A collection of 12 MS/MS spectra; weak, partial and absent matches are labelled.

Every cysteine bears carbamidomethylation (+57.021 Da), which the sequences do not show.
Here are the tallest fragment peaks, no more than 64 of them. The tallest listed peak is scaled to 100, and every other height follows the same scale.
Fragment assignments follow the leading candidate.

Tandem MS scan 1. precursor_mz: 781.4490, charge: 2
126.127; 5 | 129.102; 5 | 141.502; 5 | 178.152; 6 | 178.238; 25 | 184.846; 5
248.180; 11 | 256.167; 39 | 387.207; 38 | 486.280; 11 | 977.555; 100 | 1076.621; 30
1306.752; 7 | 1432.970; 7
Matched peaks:
977.555,y9
1076.621,y10
1306.752,y12
256.167,b2
387.207,b3
486.280,b4
129.102,a1
Best hit: (carb)-LVMVVPEIHALAAR
Confidence: long shot

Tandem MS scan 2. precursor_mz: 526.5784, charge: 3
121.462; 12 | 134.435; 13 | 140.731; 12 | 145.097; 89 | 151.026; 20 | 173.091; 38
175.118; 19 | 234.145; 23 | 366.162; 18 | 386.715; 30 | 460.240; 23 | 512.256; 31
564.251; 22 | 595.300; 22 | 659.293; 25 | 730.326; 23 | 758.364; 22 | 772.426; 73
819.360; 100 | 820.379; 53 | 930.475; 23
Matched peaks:
175.118,y1
512.256,y4
659.293,y5
758.364,y6
819.360,b7
Best hit: DREYPSAVM(ox)AEHR picked at isotope +1
Confidence: very likely
Modifications: oxidation on M9

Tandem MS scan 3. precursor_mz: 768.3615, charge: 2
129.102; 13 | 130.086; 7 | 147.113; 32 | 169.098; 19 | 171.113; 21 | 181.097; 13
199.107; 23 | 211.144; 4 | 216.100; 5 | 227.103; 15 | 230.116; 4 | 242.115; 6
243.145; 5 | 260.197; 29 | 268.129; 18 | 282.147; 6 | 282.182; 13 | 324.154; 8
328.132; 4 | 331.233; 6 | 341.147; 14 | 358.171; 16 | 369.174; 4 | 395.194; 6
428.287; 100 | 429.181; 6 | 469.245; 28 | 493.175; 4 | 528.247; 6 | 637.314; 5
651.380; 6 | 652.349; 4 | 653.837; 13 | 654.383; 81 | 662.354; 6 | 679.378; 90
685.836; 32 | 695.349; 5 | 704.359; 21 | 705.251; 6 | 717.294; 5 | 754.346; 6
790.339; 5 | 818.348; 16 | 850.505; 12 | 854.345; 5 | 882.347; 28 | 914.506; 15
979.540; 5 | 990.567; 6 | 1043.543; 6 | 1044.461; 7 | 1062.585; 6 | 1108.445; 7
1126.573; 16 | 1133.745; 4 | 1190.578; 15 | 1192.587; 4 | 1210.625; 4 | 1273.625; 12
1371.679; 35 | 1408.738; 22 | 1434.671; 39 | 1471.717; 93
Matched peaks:
147.113,y1
260.197,y2
331.233,y3
428.287,y4
654.383,y6
914.506,y8
1043.543,y9
1434.671,y12
199.107,b2
493.175,b4
882.347,b7
1108.445,b9
129.102,y1-H2O
130.086,y1-NH3
850.505,y8-CH4SO
1273.625,y11-CH4SO
181.097,b2-H2O
818.348,b7-CH4SO
171.113,a2
854.345,a7
282.182,int(PAI)
324.154,int(PEP)
395.194,int(PEPA)
Best hit: TPMM(diox)EM(ox)LPEPAIK
Confidence: likely
Could also be: TPM(diox)MEM(ox)LPEPAIK (long shot)
Positional isomers that this scan does not fully resolve.

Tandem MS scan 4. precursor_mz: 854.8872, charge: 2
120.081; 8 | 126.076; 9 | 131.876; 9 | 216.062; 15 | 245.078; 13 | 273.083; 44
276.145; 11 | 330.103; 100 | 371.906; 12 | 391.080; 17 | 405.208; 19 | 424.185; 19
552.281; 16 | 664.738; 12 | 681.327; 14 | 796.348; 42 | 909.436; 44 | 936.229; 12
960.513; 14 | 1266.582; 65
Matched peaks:
405.208,y4
552.281,y5
681.327,y6
796.348,y7
909.436,y8
1266.582,y11
216.062,b2
273.083,b3
330.103,b4
245.078,int(DE)
120.081,imm(F)
Best hit: (carb)-GDGGLDELIDEFNSGK
Confidence: very likely
Modifications: carbamylation on the N-terminus
Precursor mass error: +0.6 ppm

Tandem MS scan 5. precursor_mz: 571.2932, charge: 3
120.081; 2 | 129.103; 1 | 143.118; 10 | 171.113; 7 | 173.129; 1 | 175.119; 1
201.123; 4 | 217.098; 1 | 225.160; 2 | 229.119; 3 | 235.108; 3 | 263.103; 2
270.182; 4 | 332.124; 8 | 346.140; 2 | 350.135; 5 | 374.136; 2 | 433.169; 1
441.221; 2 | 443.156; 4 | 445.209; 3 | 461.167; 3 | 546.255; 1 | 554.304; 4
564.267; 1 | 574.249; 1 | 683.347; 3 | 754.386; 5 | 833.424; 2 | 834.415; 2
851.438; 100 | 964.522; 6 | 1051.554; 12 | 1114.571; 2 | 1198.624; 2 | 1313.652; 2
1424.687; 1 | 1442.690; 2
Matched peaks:
175.119,y1
441.221,y3
554.304,y4
683.347,y5
754.386,y6
851.438,y7
964.522,y8
1051.554,y9
1198.624,y10
1313.652,y11
1442.690,y12
171.113,b2
270.182,b3
833.424,y7-H2O
834.415,y7-NH3
1424.687,y12-H2O
143.118,a2
173.129,int(SI-CO)
201.123,int(SI)
217.098,int(FS-H2O)
229.119,int(VE)
235.108,int(FS)
263.103,int(N(deam)F)
332.124,int(N(deam)FS-H2O)
350.135,int(N(deam)FS)
120.081,imm(F)
Best hit: GLVEN(deam)FSIPAELHER
Confidence: near certain
Modifications: deamidation on N5
Precursor mass error: +0.0 ppm

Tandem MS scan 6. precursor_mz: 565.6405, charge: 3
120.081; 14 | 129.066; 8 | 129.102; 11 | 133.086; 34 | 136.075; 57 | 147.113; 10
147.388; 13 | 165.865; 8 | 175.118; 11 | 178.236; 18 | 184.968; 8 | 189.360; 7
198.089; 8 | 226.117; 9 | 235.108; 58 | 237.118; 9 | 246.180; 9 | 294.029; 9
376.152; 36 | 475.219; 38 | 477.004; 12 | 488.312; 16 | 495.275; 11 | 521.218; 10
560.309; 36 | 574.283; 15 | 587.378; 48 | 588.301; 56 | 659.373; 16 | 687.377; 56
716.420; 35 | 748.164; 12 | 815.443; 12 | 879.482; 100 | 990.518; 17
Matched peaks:
147.113,y1
246.180,y2
488.312,y4
587.378,y5
716.420,y6
879.482,y7
588.301,b5
687.377,b6
815.443,b7
129.102,y1-H2O
990.518,y8-NH3
495.275,y8-H2O^2
560.309,a5
659.373,a6
376.152,int(PYD)
475.219,int(PYDV)
136.075,imm(Y)
Best hit: LPYDVVQYEVELVK picked at isotope +1
Confidence: near certain
Modifications: none

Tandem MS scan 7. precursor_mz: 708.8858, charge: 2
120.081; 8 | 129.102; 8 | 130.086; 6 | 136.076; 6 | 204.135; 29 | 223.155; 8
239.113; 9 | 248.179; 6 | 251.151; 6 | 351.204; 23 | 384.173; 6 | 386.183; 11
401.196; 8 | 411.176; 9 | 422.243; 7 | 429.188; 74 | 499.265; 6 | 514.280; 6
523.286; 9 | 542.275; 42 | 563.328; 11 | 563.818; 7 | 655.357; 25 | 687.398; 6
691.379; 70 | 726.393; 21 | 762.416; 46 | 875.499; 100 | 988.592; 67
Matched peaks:
204.135,y2
351.204,y3
422.243,y4
523.286,y5
691.379,y7
762.416,y8
875.499,y9
988.592,y10
563.328,y11^2
429.188,b3
542.275,b4
655.357,b5
726.393,b6
129.102,y1-H2O
130.086,y1-NH3
411.176,b3-H2O
401.196,a3
514.280,a4
223.155,int(HI-CO)
239.113,int(TH)
251.151,int(HI)
120.081,imm(F)
Best hit: (carb)-FTHILAPATAFGK
Confidence: very likely
Modifications: carbamylation on the N-terminus
Precursor mass error: +0.6 ppm

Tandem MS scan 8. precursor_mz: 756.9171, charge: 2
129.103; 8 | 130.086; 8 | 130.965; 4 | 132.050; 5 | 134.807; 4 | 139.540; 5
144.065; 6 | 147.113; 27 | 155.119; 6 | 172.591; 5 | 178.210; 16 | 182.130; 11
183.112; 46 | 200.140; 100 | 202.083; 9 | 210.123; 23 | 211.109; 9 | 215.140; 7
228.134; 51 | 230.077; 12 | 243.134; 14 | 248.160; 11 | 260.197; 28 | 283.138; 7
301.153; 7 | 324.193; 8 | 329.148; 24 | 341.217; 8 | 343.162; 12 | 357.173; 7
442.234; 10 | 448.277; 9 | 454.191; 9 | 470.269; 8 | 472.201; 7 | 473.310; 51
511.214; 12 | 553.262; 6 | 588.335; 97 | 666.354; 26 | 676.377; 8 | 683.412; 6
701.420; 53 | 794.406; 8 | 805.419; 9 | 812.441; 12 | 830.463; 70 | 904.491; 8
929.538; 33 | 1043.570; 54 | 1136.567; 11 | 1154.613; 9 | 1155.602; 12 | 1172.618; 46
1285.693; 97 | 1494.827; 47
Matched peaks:
147.113,y1
260.197,y2
473.310,y4
588.335,y5
701.420,y6
830.463,y7
929.538,y8
1043.570,y9
1172.618,y10
1285.693,y11
228.134,b2
341.217,b3
129.103,y1-H2O
130.086,y1-NH3
1154.613,y10-H2O
1155.602,y10-NH3
210.123,b2-H2O
211.109,b2-NH3
324.193,b3-NH3
666.354,b6-NH3
794.406,b7-H2O
1136.567,b10-H2O
200.140,a2
202.083,int(N(deam)N-CO)
215.140,int(LE-CO)
230.077,int(N(deam)N)
243.134,int(LE)
329.148,int(N(deam)NV)
343.162,int(ENV)
442.234,int(IN(deam)NV)
472.201,int(ENVE)
Best hit: QVLENVEIN(deam)NVIK
Confidence: very likely
Modifications: deamidation on N9
Precursor mass error: +0.1 ppm

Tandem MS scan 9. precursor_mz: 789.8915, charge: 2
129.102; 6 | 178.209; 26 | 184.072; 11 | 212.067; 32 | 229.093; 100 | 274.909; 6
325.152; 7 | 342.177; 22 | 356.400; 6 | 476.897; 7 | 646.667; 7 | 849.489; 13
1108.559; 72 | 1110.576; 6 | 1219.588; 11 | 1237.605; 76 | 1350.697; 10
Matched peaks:
849.489,y7
1108.559,y10
1237.605,y11
1350.697,y12
229.093,b2
342.177,b3
129.102,y1-H2O
1219.588,y11-H2O
212.067,b2-NH3
325.152,b3-NH3
Best hit: NNIEGSN(deam)GYQQLLK
Confidence: very likely
Modifications: deamidation on N7
Precursor mass error: -0.1 ppm

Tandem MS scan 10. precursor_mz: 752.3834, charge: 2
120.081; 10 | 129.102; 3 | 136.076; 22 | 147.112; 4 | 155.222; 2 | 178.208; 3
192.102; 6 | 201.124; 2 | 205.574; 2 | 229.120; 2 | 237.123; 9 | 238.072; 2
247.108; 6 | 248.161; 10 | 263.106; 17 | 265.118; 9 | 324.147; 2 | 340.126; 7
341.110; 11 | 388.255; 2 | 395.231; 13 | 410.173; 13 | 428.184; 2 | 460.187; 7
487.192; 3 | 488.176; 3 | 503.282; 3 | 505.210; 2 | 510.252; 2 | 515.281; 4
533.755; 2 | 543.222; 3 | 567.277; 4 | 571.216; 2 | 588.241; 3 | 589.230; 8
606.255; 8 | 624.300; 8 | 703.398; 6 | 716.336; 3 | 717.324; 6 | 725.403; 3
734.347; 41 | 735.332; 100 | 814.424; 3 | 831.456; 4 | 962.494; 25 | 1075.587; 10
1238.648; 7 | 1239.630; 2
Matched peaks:
147.112,y1
388.255,y3
503.282,y4
703.398,y6
831.456,y7
962.494,y8
1075.587,y9
1238.648,y10
265.118,b2
428.184,b3
129.102,y1-H2O
814.424,y7-NH3
247.108,b2-H2O
410.173,b3-H2O
237.123,a2
136.076,imm(Y)
Best hit: YTYLMQSLDIQK picked at isotope +1
Confidence: near certain
Modifications: none

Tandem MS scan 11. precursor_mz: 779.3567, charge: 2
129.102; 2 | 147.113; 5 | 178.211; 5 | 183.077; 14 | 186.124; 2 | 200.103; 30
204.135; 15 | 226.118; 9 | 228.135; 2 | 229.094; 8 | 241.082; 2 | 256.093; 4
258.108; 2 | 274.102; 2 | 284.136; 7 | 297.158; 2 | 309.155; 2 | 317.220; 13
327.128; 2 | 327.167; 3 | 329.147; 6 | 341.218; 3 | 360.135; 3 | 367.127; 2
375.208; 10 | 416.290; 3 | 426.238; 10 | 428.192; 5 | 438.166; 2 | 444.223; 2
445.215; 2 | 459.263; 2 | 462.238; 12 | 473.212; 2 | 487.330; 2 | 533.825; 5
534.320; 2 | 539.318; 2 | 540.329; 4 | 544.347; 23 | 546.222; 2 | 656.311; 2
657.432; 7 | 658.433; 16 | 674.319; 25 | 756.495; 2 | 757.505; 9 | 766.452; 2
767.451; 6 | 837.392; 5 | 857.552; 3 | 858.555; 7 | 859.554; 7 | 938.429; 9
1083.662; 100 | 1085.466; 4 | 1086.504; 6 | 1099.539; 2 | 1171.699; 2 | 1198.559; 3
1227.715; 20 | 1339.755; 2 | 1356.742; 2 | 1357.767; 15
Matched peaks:
147.113,y1
375.208,y3
462.238,y4
674.319,y6
837.392,y7
938.429,y8
1198.559,y10
229.094,b3
360.135,b4
473.212,b5
129.102,y1-H2O
444.223,y4-H2O
445.215,y4-NH3
656.311,y6-H2O
Best hit: GGNMLFTYPN(deam)SPMK
Confidence: near certain
Modifications: deamidation on N10
Precursor mass error: -1.0 ppm

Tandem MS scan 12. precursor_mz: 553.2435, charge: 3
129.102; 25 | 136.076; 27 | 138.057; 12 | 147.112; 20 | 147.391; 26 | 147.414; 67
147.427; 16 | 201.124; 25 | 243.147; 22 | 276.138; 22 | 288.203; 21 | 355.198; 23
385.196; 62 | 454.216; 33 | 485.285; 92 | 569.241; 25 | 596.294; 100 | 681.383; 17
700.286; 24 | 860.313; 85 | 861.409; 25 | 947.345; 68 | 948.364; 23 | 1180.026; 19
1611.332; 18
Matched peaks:
147.112,y1
454.216,y3
569.241,y4
700.286,y5
860.313,y6
947.345,y7
385.196,b3
596.294,b5
355.198,b6^2
129.102,y1-H2O
201.124,int(LS)
Best hit: NRNPNLSCMDCFK picked at isotope +2
Confidence: near certain
Modifications: only the fixed ones

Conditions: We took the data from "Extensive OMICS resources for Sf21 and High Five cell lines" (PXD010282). The study's record names Spodoptera frugiperda and Trichoplusia ni. Proteins were proteolysed with trypsin. Processing: isotope clusters collapsed and converted to charge 1; other peaks left as measured.